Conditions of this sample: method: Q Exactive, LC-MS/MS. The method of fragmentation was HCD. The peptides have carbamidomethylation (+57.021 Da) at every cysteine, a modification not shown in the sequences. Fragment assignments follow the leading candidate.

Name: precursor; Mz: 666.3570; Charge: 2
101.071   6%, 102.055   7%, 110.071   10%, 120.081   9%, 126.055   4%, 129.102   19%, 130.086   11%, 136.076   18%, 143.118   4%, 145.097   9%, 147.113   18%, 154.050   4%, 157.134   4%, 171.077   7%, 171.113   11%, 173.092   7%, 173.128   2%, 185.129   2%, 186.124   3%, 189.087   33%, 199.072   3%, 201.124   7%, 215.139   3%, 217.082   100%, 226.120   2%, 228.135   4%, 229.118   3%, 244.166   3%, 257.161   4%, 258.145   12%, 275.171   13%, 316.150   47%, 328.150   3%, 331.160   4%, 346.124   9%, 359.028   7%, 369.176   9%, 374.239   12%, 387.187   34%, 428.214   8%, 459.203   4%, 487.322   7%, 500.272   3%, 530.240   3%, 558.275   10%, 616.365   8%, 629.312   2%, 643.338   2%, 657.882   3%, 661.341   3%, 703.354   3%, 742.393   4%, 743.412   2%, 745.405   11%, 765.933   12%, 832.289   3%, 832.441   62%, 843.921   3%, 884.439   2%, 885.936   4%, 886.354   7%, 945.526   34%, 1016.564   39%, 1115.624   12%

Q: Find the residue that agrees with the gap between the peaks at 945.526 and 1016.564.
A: The gap is 71.038, which matches alanine (A), residue mass 71.037.

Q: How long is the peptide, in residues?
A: 12 amino acid residues.

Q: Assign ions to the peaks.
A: 217.082 b2, 832.441 y7, 316.150 b3, 1016.564 y9, 387.187 b4, 945.526 y8, 189.087 a2, 129.102 y1-H2O, 147.113 y1, 275.171 y2, 258.145 y2-NH3, 374.239 y3, 1115.624 y10, 171.113 int VA, 130.086 y1-NH3, 745.405 y6, 346.124 int SEE, 369.176 b4-H2O, 616.365 y5, 487.322 y4, 201.124 int IS, 102.055 Imm-E, 101.071 Imm-Q, 157.134 int AI-CO, 143.118 int VA-CO, 228.135 int VQ, 257.161 y2-H2O, 199.072 b2-H2O, 500.272 b5, 229.118 int EV, 173.128 int IS-CO, 185.129 int AI

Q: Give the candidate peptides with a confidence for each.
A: SEVAISEELVQK (prob. 99%)

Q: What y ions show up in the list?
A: y1, y2, y3, y4, y5, y6, y7, y8, y9 and y10.

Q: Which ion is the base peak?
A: m/z 217.082 is due to b2, that is, the first 2 residues (SE), charge 1+.

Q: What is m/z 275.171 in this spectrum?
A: The ion y2 accounts for m/z 275.171: the last 2 residues (QK), charge 1+.